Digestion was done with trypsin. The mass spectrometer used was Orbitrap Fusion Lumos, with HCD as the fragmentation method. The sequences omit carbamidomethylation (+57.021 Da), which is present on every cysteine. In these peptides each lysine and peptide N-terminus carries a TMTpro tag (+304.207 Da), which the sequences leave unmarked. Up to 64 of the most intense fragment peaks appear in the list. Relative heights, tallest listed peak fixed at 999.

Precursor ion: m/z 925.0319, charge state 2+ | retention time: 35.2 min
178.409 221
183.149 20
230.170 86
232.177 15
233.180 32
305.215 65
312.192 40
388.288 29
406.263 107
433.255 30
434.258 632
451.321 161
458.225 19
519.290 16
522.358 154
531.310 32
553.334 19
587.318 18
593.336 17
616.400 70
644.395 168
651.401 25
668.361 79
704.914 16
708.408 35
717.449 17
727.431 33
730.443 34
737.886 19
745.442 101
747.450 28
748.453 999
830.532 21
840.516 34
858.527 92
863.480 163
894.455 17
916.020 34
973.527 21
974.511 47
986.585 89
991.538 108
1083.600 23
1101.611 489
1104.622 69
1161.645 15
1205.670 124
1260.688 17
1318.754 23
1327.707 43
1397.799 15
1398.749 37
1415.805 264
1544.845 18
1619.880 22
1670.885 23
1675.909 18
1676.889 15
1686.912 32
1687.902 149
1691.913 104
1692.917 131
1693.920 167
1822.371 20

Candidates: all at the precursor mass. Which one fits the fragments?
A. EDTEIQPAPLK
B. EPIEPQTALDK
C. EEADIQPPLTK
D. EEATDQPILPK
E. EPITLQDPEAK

EPITLQDPEAK, choice E. Compare the matched b and y ions: 5 for A, 9 for B, 5 for C, 5 for D and 20 for E.

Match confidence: 99%
Annotated peaks: y(1) 451.321; y(2) 522.358; y(3) 651.401; y(4) 748.453; y(5) 863.480; y(6) 991.538; y(7) 1104.622; y(8) 1205.670; y(9) 1318.754; y(10) 1415.805; y(10)^2+ 708.408; b(1) 434.258; b(2) 531.310; b(3) 644.395; b(4) 745.442; b(5) 858.527; b(6) 986.585; b(7) 1101.611; b(9) 1327.707; b(10) 1398.749; y(4)-18 730.443; y(6)-18 973.527; y(6)-17 974.511; y(10)-18 1397.799; b(4)-18 727.431; b(5)-18 840.516; b(7)-18 1083.600; a(1) 406.263; a(3) 616.400; a(4) 717.449; a(5) 830.532; prec-18^2+ 916.020; internal PIT 312.192; internal TLQD 458.225; internal PITLQ 553.334; internal PITLQD 668.361; cleaved tag 305.215